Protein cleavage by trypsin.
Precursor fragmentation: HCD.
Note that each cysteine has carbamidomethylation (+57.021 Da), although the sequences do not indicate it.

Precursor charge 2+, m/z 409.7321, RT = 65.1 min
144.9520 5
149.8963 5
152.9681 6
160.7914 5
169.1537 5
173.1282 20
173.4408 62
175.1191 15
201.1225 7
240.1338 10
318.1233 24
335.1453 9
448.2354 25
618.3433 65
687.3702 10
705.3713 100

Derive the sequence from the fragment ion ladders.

The neutral mass calculated from the precursor m/z 409.7321 and charge 2+ is 817.450 Da.

In the y series, reading runs from the C-terminus and begins at water plus a proton (19.018):
y1 175.1191: +156.1013 = R
y2 335.1453: +160.0262 = C(+57.02)
y3 448.2354: +113.0901 = L/I
y5 618.3433: +170.1079 = tentatively A + V, or G + L/I, order unknown
y6 705.3713: +87.0280 = S
Step from the last y ion to MH+: 113.09 = L/I

So far the sequence reads LS[170.1079 Da]LCR, with masses in place of the unread parts. L = Leu or Ile.

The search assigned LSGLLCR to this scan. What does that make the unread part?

The gap of 170.1079 is GL, calculated 170.106.
The whole peptide comes to 817.448 Da, against 817.450 measured.

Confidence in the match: confident, 99%
What each peak is: 173.13 -> a_2, 175.12 -> y_1, 201.12 -> b_2, 240.13 -> b_3-18, 318.12 -> y_2-17, 335.15 -> y_2, 448.24 -> y_3, 618.34 -> y_5, 687.37 -> y_6-18, 705.37 -> y_6